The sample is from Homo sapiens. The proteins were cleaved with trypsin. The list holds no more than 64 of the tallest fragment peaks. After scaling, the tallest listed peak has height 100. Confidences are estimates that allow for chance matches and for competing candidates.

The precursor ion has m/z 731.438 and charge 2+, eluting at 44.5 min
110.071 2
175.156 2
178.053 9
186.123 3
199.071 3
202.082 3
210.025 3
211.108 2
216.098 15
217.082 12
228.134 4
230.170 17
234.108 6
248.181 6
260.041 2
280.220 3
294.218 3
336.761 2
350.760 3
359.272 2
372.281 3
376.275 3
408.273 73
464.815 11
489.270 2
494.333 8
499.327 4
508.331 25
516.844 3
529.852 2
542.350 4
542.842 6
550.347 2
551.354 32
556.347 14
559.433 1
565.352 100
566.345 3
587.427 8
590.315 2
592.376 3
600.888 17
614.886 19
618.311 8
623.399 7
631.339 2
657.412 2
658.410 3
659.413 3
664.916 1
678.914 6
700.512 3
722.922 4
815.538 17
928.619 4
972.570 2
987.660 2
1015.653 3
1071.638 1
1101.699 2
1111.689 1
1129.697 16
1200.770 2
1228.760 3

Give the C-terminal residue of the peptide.
Serine (S).

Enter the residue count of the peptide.
9 residues in total.

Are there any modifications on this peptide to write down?
Modified: yes (a TMT 6/10/11-plex tag on the N-terminus and a TMT 6/10/11-plex tag on K1).

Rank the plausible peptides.
[+229.1629]-K[+229.1629]LDLSNVQS
Conf.: high, 99%

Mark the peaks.
internal SN = 202.082; y2-H2O = 216.098; y2-NH3 = 217.082; internal VQ = 228.134; cleaved tag = 230.170; y2 = 234.108; b4++ = 464.815; b5-H2O++ = 499.327; b5++ = 508.331; b6-H2O++ = 556.347; a1 = 559.433; b6++ = 565.352; b1 = 587.427; b7++ = 614.886; b8++ = 678.914; b2 = 700.512; precursor-NH3++ = 722.922; b3 = 815.538; b4 = 928.619; a5 = 987.660; b5 = 1015.653; a6 = 1101.699; b6-H2O = 1111.689; b6 = 1129.697; a7 = 1200.770; b7 = 1228.760

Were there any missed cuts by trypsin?
1 missed, following K1.